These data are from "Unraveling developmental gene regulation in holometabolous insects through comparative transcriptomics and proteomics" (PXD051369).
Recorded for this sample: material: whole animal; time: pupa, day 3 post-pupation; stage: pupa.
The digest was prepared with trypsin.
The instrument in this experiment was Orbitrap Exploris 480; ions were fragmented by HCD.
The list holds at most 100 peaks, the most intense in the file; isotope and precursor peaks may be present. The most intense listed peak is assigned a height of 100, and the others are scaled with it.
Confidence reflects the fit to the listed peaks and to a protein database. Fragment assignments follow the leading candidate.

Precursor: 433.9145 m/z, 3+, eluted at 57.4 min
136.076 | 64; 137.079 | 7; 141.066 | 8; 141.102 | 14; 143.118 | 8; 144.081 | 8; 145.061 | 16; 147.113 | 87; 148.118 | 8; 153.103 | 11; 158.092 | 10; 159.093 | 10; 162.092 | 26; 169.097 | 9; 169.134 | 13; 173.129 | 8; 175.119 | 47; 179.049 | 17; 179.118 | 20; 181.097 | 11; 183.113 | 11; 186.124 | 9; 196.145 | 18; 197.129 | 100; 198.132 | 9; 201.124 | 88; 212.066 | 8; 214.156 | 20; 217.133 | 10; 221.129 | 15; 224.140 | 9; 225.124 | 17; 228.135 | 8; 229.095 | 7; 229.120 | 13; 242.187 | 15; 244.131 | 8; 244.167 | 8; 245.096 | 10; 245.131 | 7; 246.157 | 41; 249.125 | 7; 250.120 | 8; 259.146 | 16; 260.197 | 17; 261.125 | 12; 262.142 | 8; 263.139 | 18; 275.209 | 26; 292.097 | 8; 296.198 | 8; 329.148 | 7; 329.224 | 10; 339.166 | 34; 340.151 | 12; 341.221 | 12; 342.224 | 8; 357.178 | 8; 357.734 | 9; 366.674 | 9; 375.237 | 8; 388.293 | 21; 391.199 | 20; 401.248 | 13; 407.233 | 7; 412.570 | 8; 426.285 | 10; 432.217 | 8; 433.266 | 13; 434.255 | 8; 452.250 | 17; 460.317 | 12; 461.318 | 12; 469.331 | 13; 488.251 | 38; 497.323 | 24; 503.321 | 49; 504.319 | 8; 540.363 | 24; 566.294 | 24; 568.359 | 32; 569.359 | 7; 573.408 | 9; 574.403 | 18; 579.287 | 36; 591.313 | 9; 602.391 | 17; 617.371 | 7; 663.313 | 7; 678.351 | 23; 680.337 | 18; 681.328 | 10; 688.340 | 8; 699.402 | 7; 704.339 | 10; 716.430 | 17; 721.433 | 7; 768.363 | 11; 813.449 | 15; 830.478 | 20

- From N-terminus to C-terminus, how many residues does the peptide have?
  Length: 11 residues.

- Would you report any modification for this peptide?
  Nope.

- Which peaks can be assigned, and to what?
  [(147.113, "y1"), (148.118, "y1 M+1"), (214.156, "a2"), (224.140, "b2-H2O"), (225.124, "b2-NH3"), (275.209, "y2"), (329.148, "internal NVD"), (339.166, "b3-H2O"), (340.151, "b3-NH3"), (357.178, "b3"), (388.293, "y3"), (407.233, "y7-NH3 2+"), (452.250, "b4-H2O"), (503.321, "y4"), (504.319, "y4 M+1"), (566.294, "b5-H2O"), (602.391, "y5"), (680.337, "b6-H2O"), (681.328, "b6-NH3"), (699.402, "y6-NH3"), (716.430, "y6"), (813.449, "y7-NH3"), (830.478, "y7")]

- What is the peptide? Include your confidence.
  QIDLNNVDLKK
Reliability: 0.99

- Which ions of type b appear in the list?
  b3.

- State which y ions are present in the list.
  y1, y2, y3, y4, y5, y6 and y7.

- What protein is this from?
  Mesencephalic astrocyte-derived neurotrophic factor homolog (101744776, A0A8R2AEP1), residues 120 to 130.